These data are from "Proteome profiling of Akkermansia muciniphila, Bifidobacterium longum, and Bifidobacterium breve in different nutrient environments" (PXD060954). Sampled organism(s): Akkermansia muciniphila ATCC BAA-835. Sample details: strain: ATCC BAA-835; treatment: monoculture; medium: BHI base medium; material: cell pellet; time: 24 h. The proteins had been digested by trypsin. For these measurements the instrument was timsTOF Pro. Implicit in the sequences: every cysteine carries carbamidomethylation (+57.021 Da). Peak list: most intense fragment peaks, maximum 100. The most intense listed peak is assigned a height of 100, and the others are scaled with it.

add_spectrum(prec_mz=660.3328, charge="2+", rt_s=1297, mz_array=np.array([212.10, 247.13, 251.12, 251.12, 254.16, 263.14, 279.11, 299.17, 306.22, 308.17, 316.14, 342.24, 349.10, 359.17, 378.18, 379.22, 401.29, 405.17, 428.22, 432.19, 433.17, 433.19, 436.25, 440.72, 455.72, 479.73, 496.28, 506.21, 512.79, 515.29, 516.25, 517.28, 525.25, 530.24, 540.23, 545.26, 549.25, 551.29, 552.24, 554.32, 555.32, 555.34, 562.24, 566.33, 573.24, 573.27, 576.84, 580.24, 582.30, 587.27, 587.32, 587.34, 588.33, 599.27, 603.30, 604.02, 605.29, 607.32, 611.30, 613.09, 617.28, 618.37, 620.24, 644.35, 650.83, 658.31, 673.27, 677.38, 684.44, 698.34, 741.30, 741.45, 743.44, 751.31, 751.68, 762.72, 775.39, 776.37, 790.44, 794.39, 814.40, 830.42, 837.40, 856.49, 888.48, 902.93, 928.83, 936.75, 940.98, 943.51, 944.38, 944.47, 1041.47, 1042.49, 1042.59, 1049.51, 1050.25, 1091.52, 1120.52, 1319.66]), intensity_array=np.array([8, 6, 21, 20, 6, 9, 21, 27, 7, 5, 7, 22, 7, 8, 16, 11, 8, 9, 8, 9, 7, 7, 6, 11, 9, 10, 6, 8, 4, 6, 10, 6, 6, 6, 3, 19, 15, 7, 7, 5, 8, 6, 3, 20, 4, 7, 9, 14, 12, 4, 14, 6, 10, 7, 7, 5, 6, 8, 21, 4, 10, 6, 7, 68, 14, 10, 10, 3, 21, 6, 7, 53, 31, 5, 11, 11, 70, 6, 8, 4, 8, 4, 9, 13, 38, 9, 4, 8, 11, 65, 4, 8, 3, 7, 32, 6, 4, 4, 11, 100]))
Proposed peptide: ASICLMGPLMAR
Estimated confidence: 0.90
Calculated monoisotopic mass: 1318.6560 Da; Error: -3.7 ppm; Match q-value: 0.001; Protein: UDP-N-acetylglucosamine 1-carboxyvinyltransferase (murA, B2UNJ3); Organism: Akkermansia muciniphila; Order not shown by the fragments: A1-C4, P8-R12
Fragment matches: 587.34: y5; 644.35: y6; 775.39: y7; 888.48: y8; 432.19: b4; 516.25: y9-NH3^2; 658.31: b6-H2O; 1319.66: precursor